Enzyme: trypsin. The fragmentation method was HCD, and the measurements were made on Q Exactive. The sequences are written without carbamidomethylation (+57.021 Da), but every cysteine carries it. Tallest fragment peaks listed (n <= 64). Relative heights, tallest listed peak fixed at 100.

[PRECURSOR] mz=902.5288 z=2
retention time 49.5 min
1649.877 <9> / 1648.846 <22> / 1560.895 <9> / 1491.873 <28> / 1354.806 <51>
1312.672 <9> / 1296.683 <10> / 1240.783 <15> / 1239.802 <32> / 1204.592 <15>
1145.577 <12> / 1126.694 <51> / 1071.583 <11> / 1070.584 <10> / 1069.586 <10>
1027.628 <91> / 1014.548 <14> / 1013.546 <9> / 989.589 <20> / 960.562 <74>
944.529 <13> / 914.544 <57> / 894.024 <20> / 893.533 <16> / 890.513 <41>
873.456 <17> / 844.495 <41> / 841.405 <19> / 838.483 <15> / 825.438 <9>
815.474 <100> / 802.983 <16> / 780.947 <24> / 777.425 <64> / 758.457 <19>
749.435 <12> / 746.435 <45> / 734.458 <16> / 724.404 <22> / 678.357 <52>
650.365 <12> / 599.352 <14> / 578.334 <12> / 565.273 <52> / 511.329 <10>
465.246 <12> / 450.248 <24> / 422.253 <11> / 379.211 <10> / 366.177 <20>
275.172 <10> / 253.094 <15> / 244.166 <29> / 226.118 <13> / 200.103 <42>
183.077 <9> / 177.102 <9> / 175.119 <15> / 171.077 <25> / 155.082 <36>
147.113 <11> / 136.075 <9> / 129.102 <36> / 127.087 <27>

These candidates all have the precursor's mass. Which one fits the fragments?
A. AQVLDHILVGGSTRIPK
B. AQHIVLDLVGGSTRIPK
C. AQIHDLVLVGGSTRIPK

AQIHDLVLVGGSTRIPK, option C. Number of matched b and y ions: 14 for A, 17 for B and 21 for C.

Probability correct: 99%
Peak annotations: 815.474 y8, 1027.628 y10, 777.425 b7, 914.544 y9, 565.273 b5, 678.357 b6, 1126.694 y11, 1354.806 y13, 746.435 y14++, 200.103 b2, 890.513 b8, 129.102 y1-H2O, 244.166 y2, 1491.873 y14, 780.947 b15++, 450.248 b4, 724.404 b14++, 366.177 IHD internal, 989.589 b9, 758.457 y7, 802.983 y15++, 253.094 HD internal, 650.365 a6, 465.246 HDLV internal, 749.435 a7, 147.113 y1, 422.253 a4, 379.211 QIH internal, 183.077 b2-NH3, 1560.895 b15